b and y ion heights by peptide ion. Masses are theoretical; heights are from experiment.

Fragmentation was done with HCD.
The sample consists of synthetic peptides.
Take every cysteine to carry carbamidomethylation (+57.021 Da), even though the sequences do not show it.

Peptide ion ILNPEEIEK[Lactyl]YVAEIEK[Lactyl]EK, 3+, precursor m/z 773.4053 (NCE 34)
147.113	9	y1
227.175	28	b2
276.155	7	y2
341.218	20	b3
476.271	34	y3
569.803	3	b9(2+)
605.314	33	y4
696.356	19	b6
718.398	32	y5
809.440	13	b7
847.441	43	y6
918.478	100	y7
938.483	20	b8
1017.546	35	y8
1138.599	18	b9
1180.610	28	y9
1301.662	7	b10
1380.726	5	y10
1509.768	4	y11
1622.852	3	y12

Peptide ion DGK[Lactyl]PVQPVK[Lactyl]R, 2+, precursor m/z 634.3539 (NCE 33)
173.056	3	b2
175.119	16	y1
373.172	36	b3
375.235	2	y2
448.272	8	y7(2+)
470.225	10	b4
474.303	1	y3
548.330	2	y8(2+)
569.293	1	b5
571.356	23	y4
697.352	1	b6
699.415	12	y5
798.483	6	y6
893.473	1	b8
895.536	100	y7

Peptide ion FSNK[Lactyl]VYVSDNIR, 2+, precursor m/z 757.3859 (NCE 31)
175.119	11	y1
235.108	9	b2
288.203	2	y2
349.151	8	b3
352.190	1	y6(2+)
402.246	14	y3
406.203	1	b6(2+)
483.256	1	y8(2+)
499.253	1	b8(2+)
517.273	5	y4
549.267	30	b4
583.314	1	y9(2+)
604.305	35	y5
640.336	1	y10(2+)
648.335	6	b5
670.330	1	b11(2+)
703.373	28	y6
811.398	1	b6
866.437	100	y7
910.467	1	b7
965.505	53	y8
1165.621	8	y9
1279.664	4	y10
1339.653	1	b11
1366.696	1	y11

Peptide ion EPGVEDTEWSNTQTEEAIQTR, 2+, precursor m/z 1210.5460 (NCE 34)
175.119	23	y1
227.103	4	b2
276.167	16	y2
383.193	14	b4
404.225	39	y3
517.309	26	y4
588.346	36	y5
717.389	30	y6
728.310	7	b7
846.432	20	y7
947.479	42	y8
1075.538	18	y9
1176.585	35	y10
1290.628	37	y11
1377.661	100	y12
1563.740	60	y13
1692.782	18	y14
1793.830	15	y15
1908.857	7	y16

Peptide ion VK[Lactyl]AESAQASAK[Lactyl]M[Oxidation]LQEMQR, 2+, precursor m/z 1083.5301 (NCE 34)
175.119	51	y1
300.192	100	b2
303.178	21	y2
371.229	46	b3
434.218	27	y3
500.271	15	b4
563.261	37	y4
691.319	16	y5
804.403	42	y6
951.439	32	y7
1151.555	29	y8
1222.592	24	y9
1309.624	40	y10
1380.661	47	y11
1508.720	26	y12
1579.757	16	y13
1603.800	25	b14
1866.868	14	y16

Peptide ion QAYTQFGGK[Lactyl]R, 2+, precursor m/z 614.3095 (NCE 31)
175.119	29	y1
200.103	43	b2
363.166	28	b3
375.235	1	y2
432.257	12	y3
433.230	5	y7(2+)
464.214	6	b4
489.278	73	y4
514.762	3	y8(2+)
636.346	100	y5
764.405	51	y6
865.453	69	y7
1028.516	72	y8
1099.553	13	y9

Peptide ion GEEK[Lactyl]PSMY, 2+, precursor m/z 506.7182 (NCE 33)
182.081	100	y1
187.071	27	b2
313.122	24	y2
316.114	11	b3
400.154	5	y3
497.206	32	y4
516.230	29	b4
613.283	3	b5
700.315	9	b6
831.355	6	b7

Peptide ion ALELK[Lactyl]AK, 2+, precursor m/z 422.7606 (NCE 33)
147.113	19	y1
185.128	41	b2
218.150	30	y2
266.179	1	y4(2+)
314.171	5	b3
418.266	60	y3
531.350	54	y4
627.371	1	b5
660.393	100	y5
773.477	10	y6

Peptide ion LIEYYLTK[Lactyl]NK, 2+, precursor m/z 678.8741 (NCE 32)
147.113	29	y1
227.175	100	b2
261.156	37	y2
338.205	8	y5(2+)
356.218	43	b3
419.737	7	y6(2+)
461.272	46	y3
501.269	4	y7(2+)
519.281	17	b4
562.320	77	y4
675.404	57	y5
682.345	9	b5
838.467	77	y6
1001.530	53	y7
1130.573	63	y8
1243.657	9	y9

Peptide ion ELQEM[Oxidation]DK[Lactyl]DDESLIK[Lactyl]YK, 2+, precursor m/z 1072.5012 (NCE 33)
147.113	13	y1
243.134	5	b2
310.176	50	y2
371.193	9	b3
500.235	5	b4
510.292	100	y3
623.376	32	y4
736.460	13	y5
823.492	18	y6
952.535	11	y7
1067.562	19	y8
1182.589	30	y9
1382.705	11	y10
1497.732	13	y11
1644.767	7	y12

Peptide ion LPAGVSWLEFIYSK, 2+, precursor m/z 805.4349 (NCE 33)
147.113	11	y1
211.144	6	b2
397.208	21	y3
510.292	3	y4
700.366	13	y12(2+)
748.893	100	y13(2+)
1085.567	3	y8
1100.578	24	b10
1213.662	16	b11
1399.726	22	y12
1496.778	4	y13

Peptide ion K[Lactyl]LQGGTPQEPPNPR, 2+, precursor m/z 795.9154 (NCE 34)
175.119	9	y1
272.172	21	y2
314.207	23	b2
442.266	16	b3
467.741	4	y8(2+)
483.267	6	y4
499.287	3	b4
580.320	100	y5
657.357	6	b6
709.363	8	y6
837.421	4	y7
934.474	92	y8
1035.522	8	y9
1092.543	15	y10
1149.565	60	y11
1277.623	33	y12
1390.707	4	y13

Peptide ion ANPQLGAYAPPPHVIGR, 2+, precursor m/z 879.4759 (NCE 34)
175.119	6	y1
186.087	4	b2
232.140	4	y2
283.140	3	b3
345.224	4	y3
411.199	6	b4
436.759	3	y8(2+)
444.293	2	y4
524.283	3	b5
581.304	2	b6
652.341	5	b7
674.380	1	y13(2+)
678.405	5	y6
775.457	14	y7
786.936	3	y15(2+)
815.405	5	b8
872.510	100	y8
886.442	3	b9
943.547	31	y9
1080.547	2	b11
1106.611	34	y10
1177.648	12	y11
1234.669	57	y12
1347.753	22	y13
1413.727	1	b14
1475.812	3	y14
1572.865	1	y15